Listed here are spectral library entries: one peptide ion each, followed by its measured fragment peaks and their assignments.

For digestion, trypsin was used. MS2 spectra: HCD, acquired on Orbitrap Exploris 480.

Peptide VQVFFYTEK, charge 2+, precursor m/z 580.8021
110.071  10%
117.102  59%
120.080  38% "Imm-F"
129.102  20% "y1-H2O"
130.086  9% "y1-NH3"
136.076  7% "Imm-Y"
147.112  17% "y1"
159.092  4%
175.118  4%
182.129  4%
183.112  12%
185.128  3%
185.164  3%
187.144  4%
194.080  13%
199.180  4%
200.139  16% "a2"
201.123  4%
203.101  3%
211.107  36% "b2-NH3"
219.150  7% "VF-CO internal"
228.134  100% "b2"
240.134  5%
247.109  4% "YT-H2O internal"
247.144  15% "VF internal"
258.143  12% "y2-H2O"
265.118  6% "YT internal"
267.150  8% "FF-CO internal"
276.154  11% "y2"
283.144  7% "FY-CO internal"
295.143  11% "FF internal"
311.138  7% "FY internal"
323.687  4%
327.200  10% "b3"
358.176  4%
359.192  4% "y3-H2O"
376.148  4%
377.202  38% "y3"
394.221  12%
412.186  5% "FYT internal"
438.714  4%
458.208  4% "FFY internal"
477.246  4%
505.242  4%
516.291  4%
522.260  22% "y4-H2O"
536.779  3%
540.265  35% "y4"
541.257  11%
559.248  3%
619.360  3%
640.312  3%
669.322  4% "y5-H2O"
670.306  3% "y5-NH3"
687.334  32% "y5"
769.356  3%
816.390  4% "y6-H2O"
834.400  48% "y6"
860.461  5%
915.452  4% "y7-H2O"
933.470  49% "y7"
973.552  3%
1044.502  13% "y8-NH3"
1061.529  4% "y8"
P(correct): 0.99

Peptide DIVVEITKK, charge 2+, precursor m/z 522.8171
110.071  4%
120.080  4%
129.102  21% "y1-H2O"
130.086  4% "y1-NH3"
131.081  3%
136.075  2%
141.101  3%
147.112  8% "y1"
156.101  3%
159.076  2%
171.149  8% "VV-CO internal"
173.127  3%
175.118  5%
183.112  4%
185.164  2%
199.143  7% "VV internal"
199.181  1%
201.123  100% "a2"
212.138  1% "TK-H2O internal"
215.138  2% "IT internal"
229.117  45% "b2"
230.149  12% "TK internal"
257.197  1% "y2-H2O"
275.206  8% "y2"
326.170  2% "EIT-H2O internal"
328.185  17% "b3"
342.201  3% "VEI internal"
343.232  1% "ITK internal"
344.181  2% "EIT internal"
359.230  1% "y6++"
376.253  11% "y3"
408.762  6% "y7++"
409.270  2%
425.238  1%
427.253  1% "b4"
441.272  2% "IVVE internal"
443.248  3% "VEIT internal"
455.260  2%
485.248  2%
489.338  9% "y4"
503.141  4%
525.277  3%
542.313  2%
556.297  1% "b5"
582.792  2%
583.295  2%
600.369  4% "y5-H2O"
614.289  3%
618.380  24% "y5"
638.810  1%
647.817  1%
670.386  2%
682.827  2%
683.334  2%
688.430  1%
699.436  2% "y6-H2O"
717.448  36% "y6"
726.345  4%
727.359  1%
751.350  7%
798.503  2% "y7-H2O"
816.516  40% "y7"
830.246  3%
879.441  5%
P(correct): 0.99

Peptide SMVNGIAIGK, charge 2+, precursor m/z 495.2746
110.071  2%
120.081  3%
129.102  10% "y1-H2O"
130.086  4% "y1-NH3"
136.075  1%
143.081  100%
147.112  7% "y1"
157.097  1%
157.133  2% "IA-CO internal"
158.099  1%
169.096  2%
171.076  2%
171.112  2% "GI internal"
172.071  5% "NG internal"
185.128  2% "IA internal"
186.123  5% "y2-H2O"
187.106  2% "y2-NH3"
191.084  90% "a2"
193.080  1%
197.092  2%
203.120  8% "MV-CO internal"
204.134  30% "y2"
214.118  5% "VN internal"
219.079  55% "b2"
231.114  3% "MV internal"
242.149  9% "GIA internal"
257.160  2%
268.127  1%
271.139  6% "VNG internal"
285.155  16% "NGI internal"
317.218  20% "y3"
318.148  3% "b3"
339.159  6%
339.213  3%
342.174  2%
353.217  2%
355.230  2% "GIAI internal"
356.190  24% "NGIA internal"
384.222  2% "VNGI internal"
388.254  28% "y4"
396.186  1%
410.238  2%
424.254  2%
427.264  2%
437.248  2%
438.232  5%
441.282  2%
452.245  3%
455.260  5%
469.276  4%
472.186  1% "b5-NH3"
501.340  4% "y5"
523.319  2%
540.346  2%
551.317  2%
558.359  19% "y6"
637.358  2%
655.378  8% "y7-NH3"
672.401  38% "y7"
683.365  2%
753.456  2%
754.442  4% "y8-NH3"
771.469  33% "y8"
782.441  2%
P(correct): 0.99

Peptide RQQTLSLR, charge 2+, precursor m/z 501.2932
110.071  47%
112.086  13% "Imm-R-NH3"
115.086  12%
116.070  6%
120.080  12%
129.102  65%
130.032  6%
130.086  22%
136.075  26%
141.102  5%
143.117  8%
147.058  5%
147.112  32%
156.076  6%
157.108  16% "y1-H2O"
157.133  5%
158.092  20% "y1-NH3"
171.113  9%
173.128  12% "LS-CO internal"
175.118  75% "y1"
187.143  21% "TL-CO internal"
199.180  5%
201.122  10% "LS internal"
215.138  5% "TL internal"
217.081  4%
226.118  8%
240.144  6%
258.144  5%
262.139  9%
271.176  8% "y2-NH3"
284.171  6%
358.210  6% "y3-NH3"
471.265  5%
471.774  6%
479.285  9%
484.265  6%
486.284  5%
492.293  10% "prec-H2O++"
492.782  100% "prec-NH3++"
497.244  5% "b4-NH3"
514.266  14% "b4"
589.362  6% "y5"
599.363  8% "a5"
610.336  5% "b5-NH3"
627.354  24% "b5"
628.340  5%
632.305  6%
696.374  8% "b6-H2O"
697.369  10%
712.429  5%
714.388  23% "b6"
717.424  12% "y6"
740.422  5%
782.452  6%
799.476  25% "a7"
810.456  5%
827.470  17% "b7"
828.459  14% "y7-NH3"
829.449  5%
830.459  6%
845.480  26% "y7"
855.455  10%
856.439  5%
942.537  13%
P(correct): 0.99

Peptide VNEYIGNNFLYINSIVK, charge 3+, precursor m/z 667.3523
120.080  100% "Imm-F"
129.102  34% "y1-H2O"
130.087  9% "y1-NH3"
133.060  8%
136.076  53% "Imm-Y"
142.123  11%
147.113  20% "y1"
159.795  5%
165.343  5%
170.696  7%
170.768  8%
170.892  8%
170.942  9%
173.092  10%
173.128  10%
175.118  17%
187.108  18%
187.143  35%
197.129  17%
200.139  17%
201.123  11%
204.134  6%
214.118  12% "b2"
215.139  18% "y4-NH3++"
228.135  8%
233.127  7%
244.091  10%
246.180  9% "y2"
249.159  8%
260.197  6%
268.167  9%
277.154  8%
297.158  7%
302.136  6%
315.168  9% "a3"
330.131  18%
343.162  23% "b3"
371.136  9%
442.276  10%
446.301  7% "y4"
506.223  11% "b4"
560.339  17% "y5"
605.336  14%
615.301  12%
664.852  13%
673.420  25% "y6"
730.367  11%
790.453  26%
794.895  21%
829.932  8%
836.486  47% "y7"
855.000  7%
859.910  7%
894.928  11%
904.440  9%
937.518  40%
945.453  9%
949.571  19% "y8"
1050.603  19%
1165.637  26%
1166.625  9%
1328.702  23%
1329.667  9%
1459.766  9%
P(correct): 0.99